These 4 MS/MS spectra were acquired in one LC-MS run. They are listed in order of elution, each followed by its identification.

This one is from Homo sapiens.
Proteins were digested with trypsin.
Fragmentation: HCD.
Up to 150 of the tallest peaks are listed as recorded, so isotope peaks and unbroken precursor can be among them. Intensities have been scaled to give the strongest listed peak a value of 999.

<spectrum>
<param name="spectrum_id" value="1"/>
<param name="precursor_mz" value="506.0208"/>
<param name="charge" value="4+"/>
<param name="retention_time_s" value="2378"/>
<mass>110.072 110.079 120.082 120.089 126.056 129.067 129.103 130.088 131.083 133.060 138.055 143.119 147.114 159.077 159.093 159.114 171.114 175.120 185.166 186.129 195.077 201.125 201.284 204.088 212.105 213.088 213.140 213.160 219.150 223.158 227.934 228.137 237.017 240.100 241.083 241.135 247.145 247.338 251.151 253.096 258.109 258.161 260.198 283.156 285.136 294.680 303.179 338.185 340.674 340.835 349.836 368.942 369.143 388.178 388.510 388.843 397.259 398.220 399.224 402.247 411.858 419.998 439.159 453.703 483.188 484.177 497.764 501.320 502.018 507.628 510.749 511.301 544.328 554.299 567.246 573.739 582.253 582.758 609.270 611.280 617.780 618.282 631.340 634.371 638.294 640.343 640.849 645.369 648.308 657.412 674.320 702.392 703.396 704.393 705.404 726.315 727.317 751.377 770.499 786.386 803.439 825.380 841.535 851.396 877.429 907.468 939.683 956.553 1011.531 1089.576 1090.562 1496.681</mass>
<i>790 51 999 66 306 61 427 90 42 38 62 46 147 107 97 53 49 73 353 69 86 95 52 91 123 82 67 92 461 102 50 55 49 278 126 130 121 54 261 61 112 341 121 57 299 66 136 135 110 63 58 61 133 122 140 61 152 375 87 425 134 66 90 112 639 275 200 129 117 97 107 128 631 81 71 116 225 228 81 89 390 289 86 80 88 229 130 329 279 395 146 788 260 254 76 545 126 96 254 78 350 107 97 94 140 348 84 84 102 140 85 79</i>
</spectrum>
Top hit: QQ(deam)QDLKADHDALLFHLK
Estimated confidence: 85%
Alternatives: Q(deam)QQDLKADHDALLFHLK, 10%
Too few site-determining ions to place the modification firmly.
Fragment annotation (best match): 110.07: imm. H | 120.08: imm. F | 129.10: y1-H2O+ | 130.09: y1-NH3+ | 147.11: y1+ | 240.10: b2-H2O+ | 241.08: b2-NH3+ | 258.11: b2+ | 260.20: y2+ | 369.14: b3-NH3+ | 397.26: y3+ | 398.22: internal LFH | 399.22: internal LFH isotope | 439.16: internal ADHD | 483.19: b4-H2O+ | 507.63: y13+++ | 544.33: y4+ | 582.25: b10-NH3++ | 582.76: b10-NH3++ isotope | 617.78: b11-NH3++ | 618.28: b11-NH3++ isotope | 631.34: y11-H2O++ | 640.34: y11++ | 640.85: y11++ isotope | 657.41: y5+ | 674.32: b12-NH3++ | 770.50: y6+ | 841.54: y7+ | 956.55: y8+

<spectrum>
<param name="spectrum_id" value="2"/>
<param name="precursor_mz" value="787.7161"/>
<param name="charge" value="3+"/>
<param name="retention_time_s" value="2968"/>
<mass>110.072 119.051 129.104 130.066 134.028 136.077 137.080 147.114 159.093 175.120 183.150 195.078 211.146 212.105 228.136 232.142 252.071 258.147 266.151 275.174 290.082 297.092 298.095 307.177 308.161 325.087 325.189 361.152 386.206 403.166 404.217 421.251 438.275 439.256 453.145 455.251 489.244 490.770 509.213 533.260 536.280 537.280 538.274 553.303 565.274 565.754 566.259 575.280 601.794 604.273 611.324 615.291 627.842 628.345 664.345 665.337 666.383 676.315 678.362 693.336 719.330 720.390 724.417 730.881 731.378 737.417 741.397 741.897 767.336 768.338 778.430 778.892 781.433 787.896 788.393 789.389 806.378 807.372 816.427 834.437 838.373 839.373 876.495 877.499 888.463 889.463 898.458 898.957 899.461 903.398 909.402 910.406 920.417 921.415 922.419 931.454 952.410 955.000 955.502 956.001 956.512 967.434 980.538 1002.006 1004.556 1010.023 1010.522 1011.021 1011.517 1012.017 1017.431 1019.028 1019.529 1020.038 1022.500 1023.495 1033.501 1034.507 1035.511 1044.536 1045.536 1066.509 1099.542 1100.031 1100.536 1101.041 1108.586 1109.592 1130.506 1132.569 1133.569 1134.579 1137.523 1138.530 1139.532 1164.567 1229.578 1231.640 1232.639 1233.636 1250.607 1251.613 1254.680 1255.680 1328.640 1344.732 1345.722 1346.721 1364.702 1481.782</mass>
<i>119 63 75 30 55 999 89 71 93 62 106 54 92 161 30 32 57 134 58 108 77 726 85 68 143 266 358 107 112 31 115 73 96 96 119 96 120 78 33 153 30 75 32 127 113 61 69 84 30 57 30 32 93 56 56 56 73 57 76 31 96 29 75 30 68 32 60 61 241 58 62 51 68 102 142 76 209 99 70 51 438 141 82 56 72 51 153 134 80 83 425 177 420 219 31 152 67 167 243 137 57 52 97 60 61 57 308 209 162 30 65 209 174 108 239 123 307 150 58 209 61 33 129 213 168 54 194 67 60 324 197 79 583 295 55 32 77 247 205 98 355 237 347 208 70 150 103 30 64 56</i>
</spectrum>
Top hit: YC(cam)Q(deam)LENAHLVVINSWEEQK
Estimated confidence: 98%
Alternatives: none in contention
Fragment annotation: 110.07: imm. H | 129.10: y1-H2O+ | 136.08: imm. Y | 137.08: imm. Y isotope | 147.11: y1+ | 159.09: imm. W | 258.15: y2-NH3+ | 275.17: y2+ | 386.21: y3-H2O+ | 403.17: internal C(cam)Q(deam)L | 404.22: y3+ | 453.15: b3+ | 509.21: b8++ | 533.26: y4+ | 565.75: b9++ | 566.26: b9++ isotope | 615.29: b10++ | 741.40: y12++ | 741.90: y12++ isotope | 806.38: y6+ | 898.46: y15++ | 898.96: y15++ isotope | 899.46: y15++ 2nd isotope | 903.40: y7-NH3+ | 920.42: y7+ | 921.42: y7+ isotope | 922.42: y7+ 2nd isotope | 955.00: y16++ | 955.50: y16++ isotope | 956.00: y16++ 2nd isotope | 1010.52: y17-H2O++ | 1011.02: y17-H2O++ isotope | 1011.52: y17-H2O++ 2nd isotope | 1012.02: y17-H2O++ 3rd isotope | 1033.50: y8+ | 1034.51: y8+ isotope | 1035.51: y8+ 2nd isotope | 1099.54: y18++ | 1130.51: b9+ | 1132.57: y9+ | 1133.57: y9+ isotope | 1134.58: y9+ 2nd isotope | 1229.58: b10+ | 1231.64: y10+ | 1232.64: y10+ isotope | 1233.64: y10+ 2nd isotope | 1328.64: b11+ | 1344.73: y11+ | 1481.78: y12+

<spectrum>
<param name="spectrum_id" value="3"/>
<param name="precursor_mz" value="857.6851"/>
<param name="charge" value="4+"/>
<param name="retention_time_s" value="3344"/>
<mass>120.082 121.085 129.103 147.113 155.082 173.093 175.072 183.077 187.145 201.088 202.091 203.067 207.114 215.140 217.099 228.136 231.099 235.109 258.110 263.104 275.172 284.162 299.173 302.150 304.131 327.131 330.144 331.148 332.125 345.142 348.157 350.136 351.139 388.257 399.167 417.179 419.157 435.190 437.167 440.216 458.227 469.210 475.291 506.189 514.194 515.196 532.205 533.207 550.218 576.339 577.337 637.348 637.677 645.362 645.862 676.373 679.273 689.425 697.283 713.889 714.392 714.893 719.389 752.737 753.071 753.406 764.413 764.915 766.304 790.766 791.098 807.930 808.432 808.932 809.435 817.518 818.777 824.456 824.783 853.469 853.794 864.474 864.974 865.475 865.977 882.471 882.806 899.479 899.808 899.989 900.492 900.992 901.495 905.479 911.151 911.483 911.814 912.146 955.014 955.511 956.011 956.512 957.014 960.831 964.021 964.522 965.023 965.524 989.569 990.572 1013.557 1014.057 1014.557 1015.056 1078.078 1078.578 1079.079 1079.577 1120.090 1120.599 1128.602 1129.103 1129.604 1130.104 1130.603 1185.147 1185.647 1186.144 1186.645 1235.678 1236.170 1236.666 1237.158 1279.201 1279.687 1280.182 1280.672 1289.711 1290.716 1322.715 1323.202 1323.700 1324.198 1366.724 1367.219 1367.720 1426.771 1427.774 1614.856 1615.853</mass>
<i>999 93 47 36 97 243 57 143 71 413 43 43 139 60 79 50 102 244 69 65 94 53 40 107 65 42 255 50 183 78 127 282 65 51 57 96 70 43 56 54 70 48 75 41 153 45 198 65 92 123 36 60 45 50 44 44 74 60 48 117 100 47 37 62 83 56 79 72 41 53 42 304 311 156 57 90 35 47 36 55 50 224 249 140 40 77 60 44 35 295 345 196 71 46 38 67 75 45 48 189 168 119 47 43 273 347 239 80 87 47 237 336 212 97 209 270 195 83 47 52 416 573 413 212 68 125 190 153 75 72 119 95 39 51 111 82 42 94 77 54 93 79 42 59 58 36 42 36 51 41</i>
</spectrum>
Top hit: EAFSN(deam)FSSSTLTEVQAISTHGGSVGDKITSLGAK
Estimated confidence: 99%
Alternatives: none in contention
Fragment annotation: 120.08: imm. F | 121.09: imm. F isotope | 129.10: y1-H2O+ | 147.11: y1+ | 173.09: a2+ | 175.07: internal SS | 183.08: b2-H2O+ | 187.15: internal TL-CO | 201.09: b2+ | 202.09: b2+ isotope | 203.07: internal SN(deam) | 207.11: internal FS-CO | 215.14: internal TL | 217.10: internal FS-H2O | 228.14: internal VQ | 231.10: internal TE | 235.11: internal FS | 263.10: internal N(deam)F | 275.17: y3+ | 299.17: internal VQA | 330.14: b3-H2O+ | 331.15: b3-H2O+ isotope | 332.13: internal FSN(deam)-H2O | 348.16: b3+ | 350.14: internal FSN(deam) | 351.14: internal FSN(deam) isotope | 388.26: y4+ | 417.18: b4-H2O+ | 435.19: b4+ | 437.17: internal SN(deam)FS | 458.23: internal TEVQ | 475.29: y5+ | 532.21: b5-H2O+ | 533.21: b5-H2O+ isotope | 550.22: b5+ | 576.34: y6+ | 577.34: y6+ isotope | 645.36: y14++ | 645.86: y14++ isotope | 679.27: b6-H2O+ | 689.43: y7+ | 697.28: b6+ | 713.89: y15++ | 714.39: y15++ isotope | 714.89: y15++ 2nd isotope | 752.74: y23+++ | 753.07: y23+++ isotope | 753.41: y23+++ 2nd isotope | 764.41: y16++ | 764.92: y16++ isotope | 766.30: b7-H2O+ | 807.93: y17++ | 808.43: y17++ isotope | 808.93: y17++ 2nd isotope | 809.44: y17++ 3rd isotope | 817.52: y8+ | 864.47: y18++ | 864.97: y18++ isotope | 865.48: y18++ 2nd isotope | 865.98: y18++ 3rd isotope | 899.99: y19++ | 900.49: y19++ isotope | 900.99: y19++ 2nd isotope | 901.50: y19++ 3rd isotope | 911.15: y28+++ | 911.48: y28+++ isotope | 911.81: y28+++ 2nd isotope | 912.15: y28+++ 3rd isotope | 955.01: y20-H2O++ | 955.51: y20-NH3++ | 956.01: y20-NH3++ isotope | 956.51: y20-NH3++ 2nd isotope | 957.01: y20-NH3++ 3rd isotope | 964.02: y20++ | 964.52: y20++ isotope | 965.02: y20++ 2nd isotope | 965.52: y20++ 3rd isotope | 989.57: y10+ | 990.57: y10+ isotope | 1013.56: y21++ | 1014.06: y21++ isotope | 1014.56: y21++ 2nd isotope | 1015.06: y21++ 3rd isotope | 1078.08: y22++ | 1078.58: y22++ isotope | 1079.08: y22++ 2nd isotope | 1079.58: y22++ 3rd isotope | 1120.09: y23-NH3++ | 1120.60: y23-NH3++ isotope | 1128.60: y23++ | 1129.10: y23++ isotope | 1129.60: y23++ 2nd isotope | 1130.10: y23++ 3rd isotope | 1185.15: y24++ | 1185.65: y24++ isotope | 1186.14: y24++ 2nd isotope | 1186.65: y24++ 3rd isotope | 1235.68: y25++ | 1236.17: y25++ isotope | 1236.67: y25++ 2nd isotope | 1237.16: y25++ 3rd isotope | 1289.71: y14+ | 1290.72: y14+ isotope | 1426.77: y15+ | 1427.77: y15+ isotope | 1614.86: y17+ | 1615.85: y17+ isotope

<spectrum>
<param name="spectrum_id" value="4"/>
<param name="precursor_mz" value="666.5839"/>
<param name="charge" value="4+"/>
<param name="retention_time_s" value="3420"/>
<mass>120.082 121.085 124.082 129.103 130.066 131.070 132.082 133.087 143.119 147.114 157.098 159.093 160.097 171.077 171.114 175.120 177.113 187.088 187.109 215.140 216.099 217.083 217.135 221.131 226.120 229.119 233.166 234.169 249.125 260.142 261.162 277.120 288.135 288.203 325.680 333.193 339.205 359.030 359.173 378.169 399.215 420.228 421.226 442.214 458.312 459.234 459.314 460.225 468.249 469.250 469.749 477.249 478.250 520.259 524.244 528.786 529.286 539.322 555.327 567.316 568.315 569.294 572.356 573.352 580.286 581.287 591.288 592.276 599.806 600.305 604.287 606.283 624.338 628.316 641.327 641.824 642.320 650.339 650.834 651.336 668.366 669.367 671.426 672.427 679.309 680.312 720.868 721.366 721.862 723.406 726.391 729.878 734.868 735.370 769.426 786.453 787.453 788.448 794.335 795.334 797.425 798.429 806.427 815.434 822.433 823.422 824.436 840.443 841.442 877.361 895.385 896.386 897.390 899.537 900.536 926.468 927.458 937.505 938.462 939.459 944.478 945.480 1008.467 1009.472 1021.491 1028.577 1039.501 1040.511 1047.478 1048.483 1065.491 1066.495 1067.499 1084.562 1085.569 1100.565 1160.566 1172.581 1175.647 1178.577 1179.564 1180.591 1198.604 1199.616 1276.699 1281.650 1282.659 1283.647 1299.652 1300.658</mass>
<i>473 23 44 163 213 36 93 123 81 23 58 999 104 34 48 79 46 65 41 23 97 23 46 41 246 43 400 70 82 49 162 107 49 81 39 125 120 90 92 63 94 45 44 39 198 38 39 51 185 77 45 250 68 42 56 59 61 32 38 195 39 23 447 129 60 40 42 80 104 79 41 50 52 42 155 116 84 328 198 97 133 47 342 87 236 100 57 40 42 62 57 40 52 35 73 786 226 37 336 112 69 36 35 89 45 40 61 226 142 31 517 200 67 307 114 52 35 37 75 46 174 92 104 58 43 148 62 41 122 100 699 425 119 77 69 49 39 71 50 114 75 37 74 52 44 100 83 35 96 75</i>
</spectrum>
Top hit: FIVQHTNPFNTWIGLTDSDGSWK
Estimated confidence: 99%
Alternatives: none in contention
Fragment annotation: 120.08: imm. F | 121.09: imm. F isotope | 129.10: y1-H2O+ | 143.12: internal IG-CO | 147.11: y1+ | 159.09: imm. W | 160.10: imm. W isotope | 171.11: internal IG | 215.14: internal LT | 216.10: internal TN | 217.08: internal TD | 233.17: a2+ | 234.17: a2+ isotope | 260.14: internal TW-CO | 261.16: b2+ | 288.14: internal TW | 333.19: y2+ | 359.17: internal NPF | 420.23: y3+ | 459.23: y4-H2O+ | 460.23: y4-NH3+ | 477.25: y4+ | 478.25: y4+ isotope | 524.24: y10-H2O++ | 591.29: b10-NH3++ | 592.28: y5+ | 599.81: b10++ | 600.31: b10++ isotope | 641.33: b11-H2O++ | 641.82: b11-H2O++ isotope | 650.34: b11++ | 679.31: y6+ | 680.31: y6+ isotope | 726.39: b6+ | 734.87: b12-NH3++ | 735.37: b12-NH3++ isotope | 794.34: y7+ | 795.33: y7+ isotope | 822.43: b7-H2O+ | 823.42: b7-NH3+ | 840.44: b7+ | 841.44: b7+ isotope | 877.36: y8-H2O+ | 895.39: y8+ | 896.39: y8+ isotope | 897.39: y8+ 2nd isotope | 937.51: b8+ | 1008.47: y9+ | 1009.47: y9+ isotope | 1047.48: y10-H2O+ | 1048.48: y10-H2O+ isotope | 1065.49: y10+ | 1066.50: y10+ isotope | 1067.50: y10+ 2nd isotope | 1084.56: b9+ | 1085.57: b9+ isotope | 1160.57: y11-H2O+ | 1178.58: y11+ | 1180.59: b10-H2O+ | 1198.60: b10+ | 1199.62: b10+ isotope | 1281.65: b11-H2O+ | 1282.66: b11-H2O+ isotope | 1299.65: b11+ | 1300.66: b11+ isotope